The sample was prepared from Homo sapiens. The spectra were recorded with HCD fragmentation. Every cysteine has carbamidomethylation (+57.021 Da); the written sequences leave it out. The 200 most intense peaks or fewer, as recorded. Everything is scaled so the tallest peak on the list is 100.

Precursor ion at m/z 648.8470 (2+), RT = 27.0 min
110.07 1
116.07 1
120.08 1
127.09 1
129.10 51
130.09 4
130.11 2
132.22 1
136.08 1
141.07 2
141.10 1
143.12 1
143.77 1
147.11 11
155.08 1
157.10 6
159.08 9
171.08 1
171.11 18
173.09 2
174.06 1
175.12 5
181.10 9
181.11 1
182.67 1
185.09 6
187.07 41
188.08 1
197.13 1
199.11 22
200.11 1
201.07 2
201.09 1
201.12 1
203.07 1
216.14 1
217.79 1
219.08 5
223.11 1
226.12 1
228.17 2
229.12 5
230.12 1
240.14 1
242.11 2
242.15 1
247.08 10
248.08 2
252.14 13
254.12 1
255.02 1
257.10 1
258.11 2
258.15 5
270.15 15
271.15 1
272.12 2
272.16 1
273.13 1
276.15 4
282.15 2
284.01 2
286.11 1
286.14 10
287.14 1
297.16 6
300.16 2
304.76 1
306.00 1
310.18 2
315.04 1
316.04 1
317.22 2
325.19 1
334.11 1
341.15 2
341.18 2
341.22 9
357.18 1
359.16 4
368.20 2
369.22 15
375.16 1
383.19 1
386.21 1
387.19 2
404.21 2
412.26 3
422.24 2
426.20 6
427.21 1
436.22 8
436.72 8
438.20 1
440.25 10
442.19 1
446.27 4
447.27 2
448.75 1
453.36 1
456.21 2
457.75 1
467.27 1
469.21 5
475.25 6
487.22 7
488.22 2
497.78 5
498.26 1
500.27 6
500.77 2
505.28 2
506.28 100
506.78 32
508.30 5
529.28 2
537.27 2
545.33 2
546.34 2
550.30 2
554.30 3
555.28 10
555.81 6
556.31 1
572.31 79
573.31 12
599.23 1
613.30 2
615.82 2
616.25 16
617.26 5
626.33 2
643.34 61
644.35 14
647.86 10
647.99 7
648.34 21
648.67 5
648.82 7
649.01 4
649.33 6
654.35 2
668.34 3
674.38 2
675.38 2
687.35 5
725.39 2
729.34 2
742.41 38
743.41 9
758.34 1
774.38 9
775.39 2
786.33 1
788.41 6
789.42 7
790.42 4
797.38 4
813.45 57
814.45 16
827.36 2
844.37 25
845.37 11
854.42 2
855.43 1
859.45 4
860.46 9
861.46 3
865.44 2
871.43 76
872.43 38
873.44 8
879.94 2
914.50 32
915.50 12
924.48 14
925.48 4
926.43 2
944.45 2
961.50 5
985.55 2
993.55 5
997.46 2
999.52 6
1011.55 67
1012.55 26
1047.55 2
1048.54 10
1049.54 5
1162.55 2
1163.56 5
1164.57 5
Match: GEVPTAVAPAQEK
Est. probability: 0.99
Modifications: none; Formula: C56H93N15O20; Calculated monoisotopic mass: 1295.6721 Da; Mass error: +5.6 ppm; Matched intensity: 61%; Source protein: Treacle protein (TCOF1, Q13428); Measured neutral mass: 1295.679 Da; Order not shown by the fragments: G1-E2
Ions assigned: y1 (147.11), y2 (276.15), y3 (404.21), y4 (475.25), y5 (572.31), y6 (643.34), y7 (742.41), y8 (813.45), y9 (914.50), y9(2+) (457.75), y10 (1011.55), y10(2+) (506.28), y11(2+) (555.81), b2 (187.07), b3 (286.14), b4 (383.19), b6 (555.28), b7 (654.35), b8 (725.39), y1-H2O (129.10), y1-NH3 (130.09), y3-H2O (386.21), y3-NH3 (387.19), y5-H2O (554.30), y9-H2O(2+) (448.75), y10-H2O (993.55), b6-H2O (537.27), a2 (159.08), a3 (258.15), int. AV-CO (143.12), int. TA-H2O (155.08), int. AV (171.11), int. TA (173.09), int. PT-H2O (181.10), int. VP (197.13), int. PT (199.11), int. EV-CO (201.12), int. EV (229.12), int. APA (240.14), int. AVA (242.15), int. PTA-H2O (252.14), int. QE (258.11), int. PTA (270.15), int. TAV (272.16), int. PAQ (297.16), int. APAQ (368.20), int. VPTA (369.22), int. PAQE (426.20), int. PTAVA (440.25), y1-H2O isotope (130.11), b2 isotope (188.08), int. PT isotope (200.11), int. PTA isotope (271.15), b3 isotope (287.14), y10(2+) isotope (506.78), y11(2+) isotope (556.31), y5 isotope (573.31), y6 isotope (644.35), y7 isotope (743.41), y8 isotope (814.45), y9 isotope (915.50), y10 isotope (1012.55)